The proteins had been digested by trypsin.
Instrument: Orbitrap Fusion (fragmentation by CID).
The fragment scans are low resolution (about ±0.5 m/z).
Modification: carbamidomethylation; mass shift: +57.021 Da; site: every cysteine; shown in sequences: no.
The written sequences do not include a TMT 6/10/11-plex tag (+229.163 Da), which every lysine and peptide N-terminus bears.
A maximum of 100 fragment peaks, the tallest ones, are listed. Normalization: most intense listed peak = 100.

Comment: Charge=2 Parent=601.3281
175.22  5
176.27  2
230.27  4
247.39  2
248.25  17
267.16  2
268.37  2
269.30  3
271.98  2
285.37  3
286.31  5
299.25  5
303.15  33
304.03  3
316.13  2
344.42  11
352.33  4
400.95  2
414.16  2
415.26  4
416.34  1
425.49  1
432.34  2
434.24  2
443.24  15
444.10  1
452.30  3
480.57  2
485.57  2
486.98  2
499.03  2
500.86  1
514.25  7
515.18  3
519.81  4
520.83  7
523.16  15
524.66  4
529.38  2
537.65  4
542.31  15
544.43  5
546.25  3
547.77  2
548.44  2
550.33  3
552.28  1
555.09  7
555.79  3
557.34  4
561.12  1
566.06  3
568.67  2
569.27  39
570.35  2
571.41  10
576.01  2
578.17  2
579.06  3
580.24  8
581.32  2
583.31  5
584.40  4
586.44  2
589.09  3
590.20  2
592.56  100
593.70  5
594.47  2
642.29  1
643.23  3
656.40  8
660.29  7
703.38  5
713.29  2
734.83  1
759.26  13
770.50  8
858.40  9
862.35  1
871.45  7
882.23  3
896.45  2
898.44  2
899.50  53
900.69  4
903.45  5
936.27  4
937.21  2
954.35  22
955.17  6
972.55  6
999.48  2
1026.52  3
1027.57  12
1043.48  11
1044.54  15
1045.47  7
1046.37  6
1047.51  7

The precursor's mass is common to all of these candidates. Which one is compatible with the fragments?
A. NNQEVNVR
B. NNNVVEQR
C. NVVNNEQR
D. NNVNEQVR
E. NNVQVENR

C, which is NVVNNEQR. Ion types: b and y; matched: 6 for A, 9 for B, 14 for C, 5 for D and 5 for E.

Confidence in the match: 99%
Peak labels:
175.22 y1
303.15 y2
432.34 y3
443.24 b2
444.10 b2 isotope
514.25 a3
542.31 b3
546.25 y4
592.56 precursor-H2O^2+
643.23 y5-NH3
656.40 b4
660.29 y5
759.26 y6
770.50 b5
858.40 y7
871.45 a6
899.50 b6
900.69 b6 isotope
1027.57 b7